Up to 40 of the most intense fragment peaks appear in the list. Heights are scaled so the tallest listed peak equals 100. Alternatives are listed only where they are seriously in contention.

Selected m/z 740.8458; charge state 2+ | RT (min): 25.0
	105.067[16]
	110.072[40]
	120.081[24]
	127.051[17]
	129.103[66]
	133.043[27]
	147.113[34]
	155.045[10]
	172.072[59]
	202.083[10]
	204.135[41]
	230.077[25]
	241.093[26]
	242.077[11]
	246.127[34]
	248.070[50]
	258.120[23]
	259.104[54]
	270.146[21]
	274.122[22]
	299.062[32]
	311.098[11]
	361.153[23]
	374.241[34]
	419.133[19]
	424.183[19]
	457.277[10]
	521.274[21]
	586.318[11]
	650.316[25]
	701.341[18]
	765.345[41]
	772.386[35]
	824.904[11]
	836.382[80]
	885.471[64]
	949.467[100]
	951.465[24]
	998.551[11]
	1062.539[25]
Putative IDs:
  GNSC[+57.0215]ILADEM[+15.9949]GLGK (prob. 0.99)
Modifications: carbamidomethylation on C4 and oxidation on M10
Elemental formula: C59H101N17O23S2
Mass error: +4.9 ppm
Bonds covered: 11 of 13
Taxon: Homo sapiens
Precursor neutral mass: 1479.677 Da
Order not fixed by the main ion series: G1-N2, G11-L12
Fragment ions: 129.103 y1-H2O; 133.043 imm. C(cam); 147.113 y1; 155.045 b2-NH3; 172.072 b2; 202.083 internal NS; 204.135 y2; 241.093 b3-H2O; 242.077 b3-NH3; 246.127 internal C[+57.0215]I-CO; 248.070 internal SC[+57.0215]; 259.104 b3; 274.122 internal C[+57.0215]I; 361.153 internal SC[+57.0215]I; 374.241 y4; 419.133 b4; 457.277 y5-CH4SO; 521.274 y5; 586.318 y6-CH4SO; 650.316 y6; 765.345 y7; 772.386 y8-CH4SO; 836.382 y8; 885.471 y9-CH4SO; 949.467 y9; 998.551 y10-CH4SO; 1062.539 y10

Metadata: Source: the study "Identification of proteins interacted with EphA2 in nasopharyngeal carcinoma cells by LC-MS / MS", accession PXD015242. Material from Homo sapiens was analysed. Experimental condition: strain: 5-8F nasopharyngeal carcinoma cell line; material: cell lysate; health: nasopharyngeal carcinoma; extract: anti-EphA2 co-immunoprecipitate, SDS-PAGE in-gel tryptic digest. The digesting enzyme was trypsin. The instrument in this experiment was Q Exactive; ions were fragmented by HCD.